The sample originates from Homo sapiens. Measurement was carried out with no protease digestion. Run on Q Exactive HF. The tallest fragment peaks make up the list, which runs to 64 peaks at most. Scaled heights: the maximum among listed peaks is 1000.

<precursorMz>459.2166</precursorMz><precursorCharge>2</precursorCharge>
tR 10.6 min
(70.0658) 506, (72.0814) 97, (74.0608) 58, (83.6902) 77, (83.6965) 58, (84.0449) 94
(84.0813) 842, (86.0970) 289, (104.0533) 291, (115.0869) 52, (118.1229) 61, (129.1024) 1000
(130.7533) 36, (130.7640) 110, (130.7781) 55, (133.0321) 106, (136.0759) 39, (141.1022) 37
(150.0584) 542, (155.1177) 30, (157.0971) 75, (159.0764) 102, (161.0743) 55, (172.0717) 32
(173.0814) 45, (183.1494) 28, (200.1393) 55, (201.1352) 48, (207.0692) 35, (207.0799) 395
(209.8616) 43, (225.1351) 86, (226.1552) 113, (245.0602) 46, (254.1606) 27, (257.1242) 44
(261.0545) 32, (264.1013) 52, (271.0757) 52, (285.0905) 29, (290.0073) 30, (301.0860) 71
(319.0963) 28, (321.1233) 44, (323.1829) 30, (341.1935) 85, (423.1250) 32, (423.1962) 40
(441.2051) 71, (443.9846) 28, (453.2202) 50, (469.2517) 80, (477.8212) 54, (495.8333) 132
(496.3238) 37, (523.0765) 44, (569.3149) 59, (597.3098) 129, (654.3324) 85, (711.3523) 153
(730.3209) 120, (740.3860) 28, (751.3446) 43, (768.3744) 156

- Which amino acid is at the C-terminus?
  It is methionine (M).

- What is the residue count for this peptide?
  9 residues in total.

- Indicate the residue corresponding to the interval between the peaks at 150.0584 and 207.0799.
  That is a gap of 57.0215, so it matches glycine (G) (residue mass 57.0215).

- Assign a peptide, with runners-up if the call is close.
  SPRQQGGGM (prob. 0.99)

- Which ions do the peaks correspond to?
  y1 at 150.0584, imm(P) at 70.0658, y2 at 207.0799, imm(M) at 104.0533, b8 at 768.3744, b7 at 711.3523, b5 at 597.3098, imm(Q-NH3) at 84.0449, b3 at 341.1935, b6 at 654.3324, b4 at 469.2517, a2 at 157.0971, a5 at 569.3149, y3 at 264.1013, y4 at 321.1233, b8-NH3 at 751.3446, int GGG at 172.0717, b3-H2O at 323.1829